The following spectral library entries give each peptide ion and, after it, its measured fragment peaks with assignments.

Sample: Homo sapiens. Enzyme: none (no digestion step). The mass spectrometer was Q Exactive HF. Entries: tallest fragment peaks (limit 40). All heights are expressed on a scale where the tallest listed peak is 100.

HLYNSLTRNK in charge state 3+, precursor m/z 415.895
87.056[14%] [immonium N]
110.072[100%] [immonium H]
120.081[14%]
129.102[89%] [y1-18]
130.086[15%] [y1-17]
136.076[36%] [immonium Y]
147.113[15%] [y1]
157.134[9%]
172.097[8%]
173.129[9%]
178.134[7%]
218.150[9%]
223.156[46%] [a2]
245.150[10%]
249.160[12%]
251.150[58%] [b2]
272.160[7%]
299.142[6%] [b5-18^2]
372.178[12%]
390.210[26%]
396.203[28%] [b3-18]
414.214[25%] [b3]
481.252[8%]
500.295[8%] [y4-18]
501.277[29%] [y4-17]
518.305[93%] [y4]
528.256[32%] [b4]
560.332[7%]
588.324[8%]
588.373[14%]
589.375[32%]
597.279[14%] [b5-18]
615.289[22%] [b5]
631.390[21%] [y5]
647.372[9%]
717.472[8%]
718.421[18%] [y6]
815.438[9%] [y7-17]
832.466[19%] [y7]
867.430[8%]
Assignment confidence: very high

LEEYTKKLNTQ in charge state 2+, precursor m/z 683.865
101.071[7%] [immonium Q]
102.055[10%] [immonium E]
110.072[10%]
129.102[33%]
130.050[20%] [y1-17]
136.076[19%] [immonium Y]
147.076[32%] [y1]
215.139[88%] [a2]
221.128[10%]
223.108[8%]
230.150[10%] [int TK]
231.097[9%] [y2-17]
243.134[90%] [b2]
247.107[8%] [int YT-18]
248.124[31%] [y2]
257.196[8%] [int KK]
259.093[14%] [int EE]
265.118[12%] [int YT]
372.176[32%] [b3]
603.346[27%] [y5]
627.823[6%]
666.354[9%]
675.857[5%]
731.441[29%] [y6]
763.435[5%]
832.488[51%] [y7]
860.457[5%]
877.477[5%]
892.471[8%] [b7]
960.511[8%]
978.527[18%] [y8-17]
987.546[6%] [b8-18]
995.549[52%] [y8]
1088.571[9%]
1106.582[44%] [y9-18]
1124.591[77%] [y9]
1235.630[32%] [y10-18]
1253.635[44%] [y10]
1348.706[27%]
1366.720[100%] [p]
Assignment confidence: very high